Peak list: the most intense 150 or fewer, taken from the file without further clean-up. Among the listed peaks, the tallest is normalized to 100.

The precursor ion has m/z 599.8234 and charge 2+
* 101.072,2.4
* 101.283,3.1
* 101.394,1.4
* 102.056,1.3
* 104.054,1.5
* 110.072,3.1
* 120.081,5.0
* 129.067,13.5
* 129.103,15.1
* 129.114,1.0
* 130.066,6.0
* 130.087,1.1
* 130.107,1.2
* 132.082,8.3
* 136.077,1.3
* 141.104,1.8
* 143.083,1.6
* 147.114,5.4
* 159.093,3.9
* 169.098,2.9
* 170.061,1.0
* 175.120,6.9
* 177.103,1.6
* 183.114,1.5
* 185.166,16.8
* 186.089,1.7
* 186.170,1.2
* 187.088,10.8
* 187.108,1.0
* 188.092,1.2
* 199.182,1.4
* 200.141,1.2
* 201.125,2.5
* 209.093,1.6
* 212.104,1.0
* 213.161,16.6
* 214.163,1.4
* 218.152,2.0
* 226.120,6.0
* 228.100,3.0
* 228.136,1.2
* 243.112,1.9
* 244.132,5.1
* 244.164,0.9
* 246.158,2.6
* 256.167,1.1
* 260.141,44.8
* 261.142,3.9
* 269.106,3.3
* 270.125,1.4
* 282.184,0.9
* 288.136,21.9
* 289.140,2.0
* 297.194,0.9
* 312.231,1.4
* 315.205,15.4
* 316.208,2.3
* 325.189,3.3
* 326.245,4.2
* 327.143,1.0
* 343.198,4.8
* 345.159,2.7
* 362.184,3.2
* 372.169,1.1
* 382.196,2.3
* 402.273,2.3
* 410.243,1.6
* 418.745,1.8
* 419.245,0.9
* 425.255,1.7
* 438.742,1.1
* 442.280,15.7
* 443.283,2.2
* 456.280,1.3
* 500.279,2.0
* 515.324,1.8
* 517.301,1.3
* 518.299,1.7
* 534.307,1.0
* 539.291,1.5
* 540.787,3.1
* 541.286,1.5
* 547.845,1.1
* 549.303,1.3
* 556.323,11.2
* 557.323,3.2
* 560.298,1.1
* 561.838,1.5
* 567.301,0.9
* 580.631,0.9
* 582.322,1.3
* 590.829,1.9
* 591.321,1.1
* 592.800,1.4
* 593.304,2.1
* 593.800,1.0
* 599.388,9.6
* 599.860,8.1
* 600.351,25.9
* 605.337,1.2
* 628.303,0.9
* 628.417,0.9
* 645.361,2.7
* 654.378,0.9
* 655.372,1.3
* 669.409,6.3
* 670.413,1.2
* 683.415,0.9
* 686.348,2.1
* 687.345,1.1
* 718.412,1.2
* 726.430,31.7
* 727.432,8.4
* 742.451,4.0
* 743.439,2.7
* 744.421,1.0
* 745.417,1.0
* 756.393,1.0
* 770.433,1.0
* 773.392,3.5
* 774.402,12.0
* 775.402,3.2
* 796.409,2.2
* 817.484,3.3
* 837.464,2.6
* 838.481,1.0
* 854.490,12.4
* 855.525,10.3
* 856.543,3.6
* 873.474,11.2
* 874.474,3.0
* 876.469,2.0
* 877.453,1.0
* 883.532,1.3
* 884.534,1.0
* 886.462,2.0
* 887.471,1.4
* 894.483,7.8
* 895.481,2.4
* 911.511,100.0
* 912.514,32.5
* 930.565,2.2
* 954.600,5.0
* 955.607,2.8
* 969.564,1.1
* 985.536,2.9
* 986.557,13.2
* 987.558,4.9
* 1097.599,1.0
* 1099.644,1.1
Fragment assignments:
175.12 y1
246.16 y2
442.28 y4
556.32 y5
669.41 y6
726.43 y7
854.49 y8
911.51 y9
1097.60 y10
549.30 y10^2
288.14 b2
345.16 b3
425.26 y4-17
837.46 y8-17
894.48 y9-17
540.79 y10-17^2
270.13 b2-18
327.14 b3-18
260.14 a2
186.09 internal-GQ
200.14 internal-LN-28
212.10 internal-NP
228.14 internal-LN
243.11 internal-GQG
325.19 internal-LNP
372.17 internal-WGQ
101.07 immonium Q
129.11 immonium R
159.09 immonium W
261.14 a2 iso1
289.14 b2 iso1
443.28 y4 iso1
541.29 y10-17^2 iso1
557.32 y5 iso1
670.41 y6 iso1
727.43 y7 iso1
895.48 y9-17 iso1
912.51 y9 iso1
Best candidate: TWGQGLNPVAR
Chance of being right: 0.99
Calculated monoisotopic mass: 1197.6255 Da; Precursor error: +5.7 ppm; Explained intensity: 48%; Bonds covered: 9 of 10; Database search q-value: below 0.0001; From protein: Uncharacterized protein (DEACI_0346, A0A8S0X0A2); Residues: 145-155; Order taken from the database: P8-V9
Probable second peptide in the scan: DKVLNISIPAK/2 at m/z 599.37, with y1 147.11, y2 218.15, b2 244.13, y3 315.21, b3 343.20, y5 515.32, b6 683.42, y7 742.45, b8 883.53, y9 954.60

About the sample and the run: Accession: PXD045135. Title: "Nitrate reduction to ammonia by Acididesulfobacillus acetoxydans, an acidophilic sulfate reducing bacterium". Sampled organism(s): Acididesulfobacillus acetoxydans. The sample: strain: DSM 29876; material: cells; medium: anoxic basal medium with glycerol and yeast extract; time: mid-exponential phase; treatment: nitrate as electron acceptor (20 mM nitrate). Enzyme: trypsin. Spectra from Orbitrap Exploris 480, fragmentation method HCD.